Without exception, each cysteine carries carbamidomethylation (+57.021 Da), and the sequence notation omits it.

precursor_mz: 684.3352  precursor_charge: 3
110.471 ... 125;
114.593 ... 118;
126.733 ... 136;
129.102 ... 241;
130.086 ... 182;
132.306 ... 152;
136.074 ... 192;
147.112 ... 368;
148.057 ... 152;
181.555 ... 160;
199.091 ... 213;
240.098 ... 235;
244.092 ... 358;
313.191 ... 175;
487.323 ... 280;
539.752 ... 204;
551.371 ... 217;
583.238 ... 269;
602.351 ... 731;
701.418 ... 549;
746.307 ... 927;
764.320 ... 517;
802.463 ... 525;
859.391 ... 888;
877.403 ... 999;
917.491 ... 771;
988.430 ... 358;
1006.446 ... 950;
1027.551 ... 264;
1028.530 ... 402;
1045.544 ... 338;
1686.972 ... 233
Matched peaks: 147.112 = y(1) +K | 487.323 = y(4) +NLI | 602.351 = y(5) +D | 701.418 = y(6) +V | 802.463 = y(7) +T | 917.491 = y(8) +D | 1045.544 = y(9) +Q | 764.320 = b(6) | 877.403 = b(7) +L | 1006.446 = b(8) +E | 129.102 = y(1)-18 | 130.086 = y(1)-17 | 1028.530 = y(9)-17 | 746.307 = b(6)-18 | 859.391 = b(7)-18 | 988.430 = b(8)-18 | 244.092 = internal QD | 136.074 = immonium Y
Best match: EEARDYLEQDTVDNLIK
Assignment confidence: confident, 99%
Calculated monoisotopic mass: 2049.9855 Da
Error: -0.8 ppm
Explained intensity: 78%
Backbone bonds with an ion: 9 of 16
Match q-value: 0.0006
Source protein: Heat shock protein 83 (Dvir\GJ10398, A0A0K2TUR0)
Organism: Lepeophtheirus salmonis
Measured neutral mass: 2049.984 Da
Order not fixed by the main ion series: E1-Y6, N14-I16

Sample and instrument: The sample under study is from Lepeophtheirus salmonis. Recorded for this sample: material: cement (egg string material); time: adult female; extract: SDS-PAGE gel band at 100 kDa. For digestion, trypsin was used. Precursors were fragmented using HCD; instrument: Orbitrap Eclipse.